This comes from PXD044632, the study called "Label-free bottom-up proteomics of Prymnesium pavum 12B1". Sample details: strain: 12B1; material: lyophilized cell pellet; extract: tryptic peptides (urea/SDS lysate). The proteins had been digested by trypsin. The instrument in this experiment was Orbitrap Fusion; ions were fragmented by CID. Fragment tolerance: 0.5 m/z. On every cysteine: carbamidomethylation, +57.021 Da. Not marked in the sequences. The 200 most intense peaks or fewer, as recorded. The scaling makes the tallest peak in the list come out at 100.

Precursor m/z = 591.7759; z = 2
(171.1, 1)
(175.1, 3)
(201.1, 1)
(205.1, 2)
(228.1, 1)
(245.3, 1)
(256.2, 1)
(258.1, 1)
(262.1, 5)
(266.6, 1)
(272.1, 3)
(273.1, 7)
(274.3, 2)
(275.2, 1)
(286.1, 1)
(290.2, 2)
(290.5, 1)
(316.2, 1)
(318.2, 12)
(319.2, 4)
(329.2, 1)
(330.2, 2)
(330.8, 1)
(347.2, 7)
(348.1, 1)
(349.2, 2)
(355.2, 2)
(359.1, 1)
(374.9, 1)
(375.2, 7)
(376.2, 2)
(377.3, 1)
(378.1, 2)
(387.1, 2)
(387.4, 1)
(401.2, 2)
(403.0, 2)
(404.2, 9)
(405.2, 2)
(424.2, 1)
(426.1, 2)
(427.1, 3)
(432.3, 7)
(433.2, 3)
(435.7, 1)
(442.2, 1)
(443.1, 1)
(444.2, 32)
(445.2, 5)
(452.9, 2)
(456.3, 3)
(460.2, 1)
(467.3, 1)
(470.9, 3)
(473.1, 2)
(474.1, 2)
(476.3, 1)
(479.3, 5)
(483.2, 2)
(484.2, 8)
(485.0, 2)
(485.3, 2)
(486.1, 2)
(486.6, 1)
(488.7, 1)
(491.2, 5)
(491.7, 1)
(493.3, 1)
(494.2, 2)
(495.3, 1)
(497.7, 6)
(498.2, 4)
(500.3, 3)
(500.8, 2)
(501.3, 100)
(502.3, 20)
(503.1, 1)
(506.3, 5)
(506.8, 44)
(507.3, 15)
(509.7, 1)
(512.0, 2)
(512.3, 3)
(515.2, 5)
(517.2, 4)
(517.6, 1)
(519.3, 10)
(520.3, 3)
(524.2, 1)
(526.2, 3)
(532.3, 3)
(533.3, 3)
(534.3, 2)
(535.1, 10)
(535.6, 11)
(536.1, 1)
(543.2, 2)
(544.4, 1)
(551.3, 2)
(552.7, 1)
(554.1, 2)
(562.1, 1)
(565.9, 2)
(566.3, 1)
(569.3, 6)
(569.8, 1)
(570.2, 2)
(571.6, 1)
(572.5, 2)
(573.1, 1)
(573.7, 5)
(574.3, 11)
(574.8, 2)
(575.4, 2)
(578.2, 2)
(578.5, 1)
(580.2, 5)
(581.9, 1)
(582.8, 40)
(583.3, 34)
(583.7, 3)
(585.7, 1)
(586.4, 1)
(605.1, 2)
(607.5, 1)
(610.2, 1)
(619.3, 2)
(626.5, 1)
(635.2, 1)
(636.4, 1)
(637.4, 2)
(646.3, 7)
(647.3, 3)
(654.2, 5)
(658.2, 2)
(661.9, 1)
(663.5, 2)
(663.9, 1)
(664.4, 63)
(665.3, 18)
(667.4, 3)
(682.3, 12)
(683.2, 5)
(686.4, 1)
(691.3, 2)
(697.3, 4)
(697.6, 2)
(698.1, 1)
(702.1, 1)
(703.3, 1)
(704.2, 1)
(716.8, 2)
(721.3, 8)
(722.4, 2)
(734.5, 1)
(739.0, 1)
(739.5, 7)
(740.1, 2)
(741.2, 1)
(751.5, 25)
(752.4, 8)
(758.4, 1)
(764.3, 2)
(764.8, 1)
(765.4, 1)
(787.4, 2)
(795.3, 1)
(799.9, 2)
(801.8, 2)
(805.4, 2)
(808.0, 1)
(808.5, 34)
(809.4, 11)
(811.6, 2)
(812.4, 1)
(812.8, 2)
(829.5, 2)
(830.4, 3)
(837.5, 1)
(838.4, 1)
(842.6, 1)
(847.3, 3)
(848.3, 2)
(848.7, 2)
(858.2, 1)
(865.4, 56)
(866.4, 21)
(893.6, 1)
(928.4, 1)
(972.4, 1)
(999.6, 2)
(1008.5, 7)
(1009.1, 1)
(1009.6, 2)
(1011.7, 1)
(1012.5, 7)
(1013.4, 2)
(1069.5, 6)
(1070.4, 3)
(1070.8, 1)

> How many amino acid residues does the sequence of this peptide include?
Length: 12 residues.

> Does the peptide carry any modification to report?
None to report.

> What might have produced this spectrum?
LGFGGSYGPGDR (prob. 99%)

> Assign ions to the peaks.
175.1 y1+, 272.1 y2-H2O+, 273.1 y2-NH3+, 318.2 b3+, 330.2 y3-NH3+, 375.2 b4+, 404.2 a5+, 432.3 b5+, 444.2 y4+, 445.2 y4+ M+1, 484.2 y5-NH3+, 501.3 y5+, 502.3 y5+ M+1, 506.8 y10++, 519.3 b6+, 520.3 b6+ M+1, 535.6 y11++, 582.8 p-H2O++, 646.3 y6-H2O+, 664.4 y6+, 665.3 y6+ M+1, 682.3 b7+, 683.2 b7+ M+1, 721.3 b8-H2O+, 722.4 b8-H2O+ M+1, 739.5 b8+, 751.5 y7+, 752.4 y7+ M+1, 808.5 y8+, 809.4 y8+ M+1, 865.4 y9+, 866.4 y9+ M+1, 1008.5 b11+, 1012.5 y10+, 1013.4 y10+ M+1, 1069.5 y11+, 1070.4 y11+ M+1

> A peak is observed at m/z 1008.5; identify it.
mz=1008.5; ion=b11+; description=the first 11 residues (LGFGGSYGPGD), charge 1+

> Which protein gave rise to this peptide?
Uncharacterized protein (AB1Y20_017270, A0AB34JK02), residues 379 to 390.

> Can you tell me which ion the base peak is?
m/z 501.3, ion y5+, the last 5 residues (GPGDR), charge 1+.

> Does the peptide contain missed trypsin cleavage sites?
There are none.